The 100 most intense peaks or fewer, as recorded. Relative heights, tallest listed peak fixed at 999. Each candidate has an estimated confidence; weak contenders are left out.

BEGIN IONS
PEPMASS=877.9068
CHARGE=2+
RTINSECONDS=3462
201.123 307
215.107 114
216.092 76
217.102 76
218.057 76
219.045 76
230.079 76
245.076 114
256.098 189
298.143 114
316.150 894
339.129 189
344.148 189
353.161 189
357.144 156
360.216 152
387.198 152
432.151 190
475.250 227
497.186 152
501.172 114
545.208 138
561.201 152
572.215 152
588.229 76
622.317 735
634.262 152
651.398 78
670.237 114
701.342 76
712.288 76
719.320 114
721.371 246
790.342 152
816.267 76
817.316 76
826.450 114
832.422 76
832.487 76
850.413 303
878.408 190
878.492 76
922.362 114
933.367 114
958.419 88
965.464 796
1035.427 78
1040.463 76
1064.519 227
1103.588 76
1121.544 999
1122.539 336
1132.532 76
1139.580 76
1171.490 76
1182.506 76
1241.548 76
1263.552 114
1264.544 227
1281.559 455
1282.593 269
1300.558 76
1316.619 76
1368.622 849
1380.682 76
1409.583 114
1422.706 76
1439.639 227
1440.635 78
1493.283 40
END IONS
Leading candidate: TVDASC[Carbamidomethyl]GVDEVFDNVK
Posterior probability: 90%
Intensity explained: 59% | Backbone bonds with an ion: 10 of 15 | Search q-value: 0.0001 | Species: Oncorhynchus mykiss | Observed mass: 1753.799 Da
Fragment matches:
| m/z | ion |
|---|---|
| 475.250 | y4 |
| 622.317 | y5 |
| 850.413 | y7 |
| 965.464 | y8 |
| 1064.519 | y9 |
| 1121.544 | y10 |
| 1281.559 | y11 |
| 1368.622 | y12 |
| 1439.639 | y13 |
| 201.123 | b2 |
| 316.150 | b3 |
| 634.262 | b6 |
| 790.342 | b8 |
| 832.422 | y7-H2O |
| 1263.552 | y11-H2O |
| 1264.544 | y11-NH3 |
| 298.143 | b3-H2O |
| 218.057 | internal-C[Carbamidomethyl]G |
| 245.076 | internal-DE |
| 432.151 | internal-C[Carbamidomethyl]GVD |
| 1122.539 | y10 M+1 |
| 1440.635 | y13 M+1 |

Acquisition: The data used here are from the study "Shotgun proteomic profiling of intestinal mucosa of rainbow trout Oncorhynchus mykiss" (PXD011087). The origin of the sample is Oncorhynchus mykiss. The sample: material: posterior intestinal mucosa; treatment: mock exposure (sterile tryptic soya broth); time: 3 days post exposure; extract: FASP tryptic digest. enzyme=trypsin. Mass spectrometer: TripleTOF 5600.